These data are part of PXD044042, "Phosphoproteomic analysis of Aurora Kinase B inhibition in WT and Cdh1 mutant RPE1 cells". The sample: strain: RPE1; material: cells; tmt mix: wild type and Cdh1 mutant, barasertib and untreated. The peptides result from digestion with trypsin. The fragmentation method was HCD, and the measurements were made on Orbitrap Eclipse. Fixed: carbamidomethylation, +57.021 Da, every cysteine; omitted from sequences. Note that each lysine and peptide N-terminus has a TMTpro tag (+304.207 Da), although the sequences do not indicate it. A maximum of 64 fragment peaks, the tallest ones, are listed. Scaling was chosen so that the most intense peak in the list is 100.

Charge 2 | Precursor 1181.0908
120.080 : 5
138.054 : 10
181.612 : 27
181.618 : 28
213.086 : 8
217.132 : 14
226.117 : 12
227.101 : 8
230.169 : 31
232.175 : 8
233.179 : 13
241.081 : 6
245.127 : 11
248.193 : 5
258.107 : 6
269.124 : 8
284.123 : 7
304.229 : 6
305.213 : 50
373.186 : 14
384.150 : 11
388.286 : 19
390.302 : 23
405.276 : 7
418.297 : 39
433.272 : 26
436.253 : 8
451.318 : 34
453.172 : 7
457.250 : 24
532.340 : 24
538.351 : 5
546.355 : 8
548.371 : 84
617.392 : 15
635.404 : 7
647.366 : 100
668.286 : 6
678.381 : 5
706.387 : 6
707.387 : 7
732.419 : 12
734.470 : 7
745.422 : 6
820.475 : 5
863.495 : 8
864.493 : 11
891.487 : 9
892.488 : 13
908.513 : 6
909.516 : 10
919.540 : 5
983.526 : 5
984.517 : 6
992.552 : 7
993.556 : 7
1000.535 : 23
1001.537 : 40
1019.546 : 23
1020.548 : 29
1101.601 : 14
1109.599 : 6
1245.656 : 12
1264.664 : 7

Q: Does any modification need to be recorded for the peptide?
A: Yes, the peptide bears phosphorylation on S13.

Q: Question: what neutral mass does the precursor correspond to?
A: 2360.167 Da, obtained as 2 × (m/z − 1.00728).

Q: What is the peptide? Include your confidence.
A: {"LNDPFQPFPGNDS[Phospho]PK": "99%"}

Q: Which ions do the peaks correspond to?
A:
- 120.080: imm F
- 213.086: internal DP
- 217.132: internal PF-CO
- 226.117: internal QP
- 245.127: internal PF
- 269.124: internal PGN
- 305.213: tag ion
- 373.186: internal PFQ
- 384.150: internal PGND
- 390.302: a1+
- 418.297: b1+
- 451.318: y1+
- 532.340: b2+
- 548.371: y2+
- 617.392: y3-H3PO4+
- 647.366: b3+
- 732.419: y4-H3PO4+
- 863.495: a5+
- 891.487: b5+
- 1000.535: y7-H3PO4+
- 1001.537: b6-H2O+
- 1019.546: b6+
- 1020.548: b6+ isotope
- 1245.656: b8-H2O+